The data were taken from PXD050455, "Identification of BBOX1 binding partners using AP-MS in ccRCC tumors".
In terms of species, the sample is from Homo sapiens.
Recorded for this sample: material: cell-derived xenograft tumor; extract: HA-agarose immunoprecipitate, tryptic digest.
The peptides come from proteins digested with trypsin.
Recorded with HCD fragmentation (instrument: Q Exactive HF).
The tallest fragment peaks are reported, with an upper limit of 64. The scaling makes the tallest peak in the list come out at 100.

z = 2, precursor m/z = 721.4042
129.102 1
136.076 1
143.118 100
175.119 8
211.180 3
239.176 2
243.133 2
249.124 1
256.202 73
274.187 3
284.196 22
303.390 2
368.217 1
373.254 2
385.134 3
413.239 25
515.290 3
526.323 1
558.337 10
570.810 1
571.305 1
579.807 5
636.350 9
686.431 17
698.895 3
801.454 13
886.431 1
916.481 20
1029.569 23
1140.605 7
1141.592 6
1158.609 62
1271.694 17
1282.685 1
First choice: (cam)-IIELDDKGQVVR (possible)
Neutral mass: 1440.794 Da
Labelled peaks:
ion	m/z
a(1)	143.12
y(1)	175.12
int(IE)	243.13
a(2)	256.20
y(2)	274.19
b(2)	284.20
y(3)	373.25
b(3)	413.24
y(9)++	515.29
b(4)	526.32
y(5)	558.34
y(10)-H2O++	570.81
y(10)++	579.81
y(11)++	636.35
y(6)	686.43
y(7)	801.45
y(8)	916.48
y(9)	1029.57
y(10)-H2O	1140.61
y(10)-NH3	1141.59
y(10)	1158.61
y(11)	1271.69